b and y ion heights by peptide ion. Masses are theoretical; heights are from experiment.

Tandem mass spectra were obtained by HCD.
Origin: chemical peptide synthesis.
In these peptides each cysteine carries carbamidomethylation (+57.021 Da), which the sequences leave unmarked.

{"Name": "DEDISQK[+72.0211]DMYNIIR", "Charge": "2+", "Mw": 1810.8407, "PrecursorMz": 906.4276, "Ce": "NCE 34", "peaks": {"175.119": [71.0, "y1"],"245.077": [58.9, "b2"],"288.203": [21.2, "y2"],"360.104": [100.0, "b3"],"515.330": [22.3, "y4"],"678.393": [22.3, "y5"],"809.434": [37.4, "y6"],"924.461": [44.8, "y7"],"1124.577": [52.1, "y8"],"1252.635": [20.5, "y9"],"1339.667": [89.9, "y10"],"1452.752": [14.1, "y11"]}}

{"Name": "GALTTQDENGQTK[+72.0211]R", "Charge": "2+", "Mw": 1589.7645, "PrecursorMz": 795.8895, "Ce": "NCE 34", "peaks": {"129.066": [28.6, "b2"],"175.119": [100.0, "y1"],"242.150": [24.9, "b3"],"343.198": [32.5, "b4"],"375.235": [12.2, "y2"],"476.283": [20.4, "y3"],"661.363": [33.7, "y5"],"675.318": [37.2, "y11^2"],"904.448": [27.4, "y7"],"1019.475": [16.8, "y8"],"1147.534": [14.6, "y9"],"1349.629": [15.6, "y11"]}}

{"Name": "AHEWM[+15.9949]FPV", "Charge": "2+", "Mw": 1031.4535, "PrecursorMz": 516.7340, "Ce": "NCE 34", "peaks": {"118.086": [1.2, "y1"],"209.103": [12.3, "b2"],"215.139": [100.0, "y2"],"336.134": [5.1, "b5^2"],"338.146": [19.9, "b3"],"362.207": [6.0, "y3"],"524.225": [11.7, "b4"],"671.261": [39.3, "b5"],"818.329": [21.3, "b6"]}}

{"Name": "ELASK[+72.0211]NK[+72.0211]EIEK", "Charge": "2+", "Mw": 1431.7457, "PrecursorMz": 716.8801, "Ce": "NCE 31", "peaks": {"147.113": [41.4, "y1"],"243.134": [63.5, "b2"],"276.155": [32.4, "y2"],"314.171": [18.0, "b3"],"389.239": [14.6, "y3"],"516.782": [11.2, "y7^2"],"518.282": [19.6, "y4"],"522.764": [0.7, "b8^2"],"560.298": [14.2, "y8^2"],"579.306": [1.4, "b9^2"],"595.817": [6.7, "y9^2"],"601.319": [0.6, "b5"],"652.359": [0.1, "y10^2"],"715.362": [1.0, "b6"],"718.398": [100.0, "y5"],"832.441": [64.6, "y6"],"915.478": [3.7, "b7"],"1032.557": [27.3, "y7"],"1044.521": [1.6, "b8"],"1119.589": [42.9, "y8"],"1157.605": [0.4, "b9"],"1190.626": [45.0, "y9"],"1286.647": [1.3, "b10"]}}

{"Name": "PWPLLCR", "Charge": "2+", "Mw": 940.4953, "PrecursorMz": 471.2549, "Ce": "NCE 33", "peaks": {"175.119": [18.7, "y1"],"284.139": [19.8, "b2"],"329.689": [4.8, "y5^2"],"448.234": [7.0, "y3"],"561.318": [6.4, "y4"],"658.370": [100.0, "y5"],"844.450": [3.5, "y6"]}}

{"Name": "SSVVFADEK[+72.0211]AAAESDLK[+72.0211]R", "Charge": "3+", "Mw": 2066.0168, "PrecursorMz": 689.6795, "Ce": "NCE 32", "peaks": {"175.071": [8.4, "b2"],"175.119": [20.9, "y1"],"244.663": [0.7, "y3^2"],"274.140": [27.1, "b3"],"302.177": [0.8, "y4^2"],"345.693": [0.6, "y5^2"],"373.208": [8.7, "b4"],"375.235": [8.4, "y2"],"445.733": [1.3, "y7^2"],"488.319": [11.0, "y3"],"520.277": [2.9, "b5"],"553.772": [0.6, "b10^2"],"591.314": [4.0, "b6"],"603.346": [11.8, "y4"],"681.349": [1.5, "y11^2"],"689.330": [2.4, "b13^2"],"690.378": [100.0, "y5"],"706.341": [3.2, "b7"],"774.381": [1.2, "y13^2"],"819.421": [18.5, "y6"],"835.383": [3.4, "b8"],"890.458": [23.2, "y7"],"961.495": [13.1, "y8"],"1032.532": [13.9, "y9"],"1035.499": [2.0, "b9"],"1106.536": [1.0, "b10"],"1232.648": [1.1, "y10"],"1248.611": [2.0, "b12"],"1547.755": [0.6, "y13"]}}